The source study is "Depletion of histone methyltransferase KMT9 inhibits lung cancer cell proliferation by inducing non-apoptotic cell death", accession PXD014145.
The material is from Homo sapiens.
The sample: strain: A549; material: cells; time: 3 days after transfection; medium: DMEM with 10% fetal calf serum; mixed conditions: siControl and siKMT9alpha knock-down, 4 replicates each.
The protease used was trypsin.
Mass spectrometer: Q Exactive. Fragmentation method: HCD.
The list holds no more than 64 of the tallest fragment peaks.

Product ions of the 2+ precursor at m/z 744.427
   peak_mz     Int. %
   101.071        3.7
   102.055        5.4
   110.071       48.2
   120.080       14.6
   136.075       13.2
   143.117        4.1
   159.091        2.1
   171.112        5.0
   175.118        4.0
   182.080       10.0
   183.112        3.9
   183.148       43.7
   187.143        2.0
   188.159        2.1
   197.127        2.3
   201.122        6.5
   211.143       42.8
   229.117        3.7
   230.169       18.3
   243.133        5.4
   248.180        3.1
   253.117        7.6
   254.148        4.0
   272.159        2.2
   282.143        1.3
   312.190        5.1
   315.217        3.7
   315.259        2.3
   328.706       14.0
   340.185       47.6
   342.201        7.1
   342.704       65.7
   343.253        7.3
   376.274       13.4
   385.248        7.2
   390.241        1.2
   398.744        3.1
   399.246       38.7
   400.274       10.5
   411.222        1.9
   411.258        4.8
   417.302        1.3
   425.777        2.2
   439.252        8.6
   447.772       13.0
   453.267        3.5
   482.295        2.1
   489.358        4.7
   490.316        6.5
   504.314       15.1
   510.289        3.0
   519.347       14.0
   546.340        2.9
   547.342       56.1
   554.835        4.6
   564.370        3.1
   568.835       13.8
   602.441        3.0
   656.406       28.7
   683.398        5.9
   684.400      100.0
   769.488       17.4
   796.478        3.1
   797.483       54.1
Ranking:
  (+229.16)-LGFHLPLEVAY [0.99]
Bond coverage: 10 of 10
From protein: Plectin (PLEC, Q15149)
Precursor neutral mass: 1486.839 Da
Stretches of unproven order: none
Peaks accounted for: {"684.400": "b4", "547.342": "b3", "797.483": "b5", "110.071": "imm H", "340.185": "int PLE", "183.148": "int LP-CO", "211.143": "int LP", "399.246": "b5++", "656.406": "a4", "230.169": "whole tag", "769.488": "a5", "504.314": "b7++", "120.080": "imm F", "519.347": "a3", "568.835": "b8++", "136.075": "imm Y", "447.772": "b6++", "400.274": "b2", "182.080": "y1", "439.252": "int PLEV", "253.117": "y2", "343.253": "b1", "342.201": "int LEV", "201.122": "int EV-CO", "243.133": "int LE", "102.055": "imm E", "171.112": "int VA", "143.117": "int VA-CO", "229.117": "int EV", "453.267": "int LPLE", "510.289": "int PLEVA", "315.259": "a1", "390.241": "b5-H2O++"}